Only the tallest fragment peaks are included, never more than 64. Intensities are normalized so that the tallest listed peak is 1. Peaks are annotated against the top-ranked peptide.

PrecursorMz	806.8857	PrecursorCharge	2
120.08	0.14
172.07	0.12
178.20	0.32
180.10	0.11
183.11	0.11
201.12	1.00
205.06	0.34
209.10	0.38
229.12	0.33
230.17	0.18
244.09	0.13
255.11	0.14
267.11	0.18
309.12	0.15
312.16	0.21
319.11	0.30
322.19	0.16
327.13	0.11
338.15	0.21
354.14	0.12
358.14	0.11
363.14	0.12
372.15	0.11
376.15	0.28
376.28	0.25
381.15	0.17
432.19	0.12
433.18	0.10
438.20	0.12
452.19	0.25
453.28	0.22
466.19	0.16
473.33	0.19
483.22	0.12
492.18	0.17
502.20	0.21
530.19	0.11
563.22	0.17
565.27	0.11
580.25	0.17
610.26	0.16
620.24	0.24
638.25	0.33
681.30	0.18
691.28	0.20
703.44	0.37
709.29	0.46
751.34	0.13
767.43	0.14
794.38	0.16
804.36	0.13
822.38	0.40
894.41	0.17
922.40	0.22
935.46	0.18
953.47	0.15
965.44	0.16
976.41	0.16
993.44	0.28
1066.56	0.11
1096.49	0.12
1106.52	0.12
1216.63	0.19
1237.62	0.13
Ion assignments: a2 at 201.12; b2 at 229.12; b3-CH4SO at 312.16; M(+15.99)GN internal at 319.11; HAI internal at 322.19; EHA internal at 338.15; EQN-H2O internal at 354.14; b3-H2O at 358.14; NEH-H2O internal at 363.14; EQN internal at 372.15; b3 at 376.15; NEH internal at 381.15; LM(+15.99)GN internal at 432.19; b4 at 433.18; NEHA internal at 452.19; y4 at 453.28; b5-CH4SO at 483.22; b5-NH3 at 530.19; y8-H2O at 935.46; y8 at 953.47; y9 at 1066.56; b10-CH4SO at 1096.49; y11 at 1237.62
Shortlist:
1) DLM(+15.99)GNIEQNEHAII | 90%
Modifications: oxidation on M3
Molecular formula: C67H109N19O25S
Mass error: +0.4 ppm
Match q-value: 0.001
Protein match: Macrophage mannose receptor 1 (Mrc1, Q61830)
Protein positions: 1443-1456
Taxon: Mus musculus
Precursor neutral mass: 1611.757 Da
Stretches of unproven order: D1-L2, E7-E10, H11-I14

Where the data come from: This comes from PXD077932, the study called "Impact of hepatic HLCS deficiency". The sample was sourced from Mus musculus. Recorded for this sample: run type: fraction series; material: liver; genotype: Hlcs floxed; time: 24 h fasted; tmt mix: eGFP-injected control and iCre-injected Hlcs liver knockout; fraction: 21. The proteins were cleaved with trypsin. Recorded with HCD fragmentation (instrument: Orbitrap Fusion Lumos).